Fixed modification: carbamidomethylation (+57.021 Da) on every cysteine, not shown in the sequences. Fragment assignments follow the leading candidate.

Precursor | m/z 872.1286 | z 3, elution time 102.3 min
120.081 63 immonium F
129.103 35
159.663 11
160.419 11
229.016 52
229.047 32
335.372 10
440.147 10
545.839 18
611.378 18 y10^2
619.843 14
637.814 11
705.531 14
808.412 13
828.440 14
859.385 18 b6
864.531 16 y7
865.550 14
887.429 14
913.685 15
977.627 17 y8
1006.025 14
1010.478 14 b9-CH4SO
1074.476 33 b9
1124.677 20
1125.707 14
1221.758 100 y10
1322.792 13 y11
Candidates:
#1 KM[Oxidation]CLYFGSAFATPFLVVRHQLL [90%]
Modifications: oxidation on M2; Calculated monoisotopic mass: 2613.3600 Da; Precursor error: +1.5 ppm; Intensity explained: 46%; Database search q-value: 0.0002; Protein: Cytochrome c oxidase subunit 7C, mitochondrial (COX7C, P15954); Location: 40-61; Protein's organism: Homo sapiens; Observed mass: 2613.364 Da

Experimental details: The sample is from Homo sapiens. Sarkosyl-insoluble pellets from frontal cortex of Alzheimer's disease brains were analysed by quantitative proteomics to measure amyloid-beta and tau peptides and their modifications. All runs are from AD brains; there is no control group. Recorded for this sample: material: frontal cortex; clinical group: Alzheimer's disease. The peptides come from proteins digested with Lys-N. The instrument was Orbitrap Eclipse, and the fragmentation method was HCD.